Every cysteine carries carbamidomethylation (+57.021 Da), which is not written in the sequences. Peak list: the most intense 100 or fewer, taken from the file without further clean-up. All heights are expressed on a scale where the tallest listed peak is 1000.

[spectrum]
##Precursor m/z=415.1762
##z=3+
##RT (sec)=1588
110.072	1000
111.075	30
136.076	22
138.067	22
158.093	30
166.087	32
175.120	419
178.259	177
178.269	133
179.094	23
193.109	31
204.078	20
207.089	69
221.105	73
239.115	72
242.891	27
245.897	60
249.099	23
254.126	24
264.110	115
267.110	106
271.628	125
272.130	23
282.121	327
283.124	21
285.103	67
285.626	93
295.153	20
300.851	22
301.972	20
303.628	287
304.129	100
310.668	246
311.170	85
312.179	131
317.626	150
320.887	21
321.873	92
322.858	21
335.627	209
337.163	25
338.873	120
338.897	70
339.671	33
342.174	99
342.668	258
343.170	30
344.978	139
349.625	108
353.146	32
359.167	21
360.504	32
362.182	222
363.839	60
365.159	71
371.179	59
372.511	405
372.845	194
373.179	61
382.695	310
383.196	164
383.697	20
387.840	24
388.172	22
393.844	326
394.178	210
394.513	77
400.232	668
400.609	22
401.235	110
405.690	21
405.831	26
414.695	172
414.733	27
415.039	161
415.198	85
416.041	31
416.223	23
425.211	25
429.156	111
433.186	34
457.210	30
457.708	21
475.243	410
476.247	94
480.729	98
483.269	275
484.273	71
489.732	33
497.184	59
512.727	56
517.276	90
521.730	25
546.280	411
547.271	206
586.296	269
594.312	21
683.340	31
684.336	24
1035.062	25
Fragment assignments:
mz,ion
110.072,imm. H
111.075,imm. H isotope
136.076,imm. Y
158.093,y1-NH3
175.120,y1
239.115,a2
249.099,b2-H2O
267.110,b2
295.153,y2-NH3
312.179,y2
342.174,y5 2+
349.625,b5 2+
393.844,precursor-CH4SO 3+
394.178,precursor-CH4SO 3+ isotope
394.513,precursor-CH4SO 3+ 2nd isotope
475.243,y3
476.247,y3 isotope
497.184,b4-CH4SO
546.280,y4
683.340,y5
Match: HEM[+15.9949]M[+15.9949]HAYHR
Match confidence: confident, 99%
Runners-up: none found
Modified residues: oxidation on M3 and oxidation on M4; Chemical formula: C51H74N18O15S2; Theoretical neutral mass: 1242.5022 Da; Explained intensity: 32%; Bonds covered: 6 of 8; Protein: Proline iminopeptidase (pipch1, Q2KAB3); Position in protein: 176-184; Neutral mass: 1242.507 Da; Order not fixed by the main ion series: H1-E2

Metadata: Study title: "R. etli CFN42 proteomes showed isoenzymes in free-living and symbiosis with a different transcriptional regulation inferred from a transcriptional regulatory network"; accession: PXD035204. The sample was prepared from Rhizobium etli CFN 42. Sample details: strain: CFN42; material: bacteroids from root nodules; setting: symbiosis with Phaseolus vulgaris; time: 18 days post-inoculation. Cleavage enzyme: trypsin. Instrument and fragmentation method: LTQ, HCD.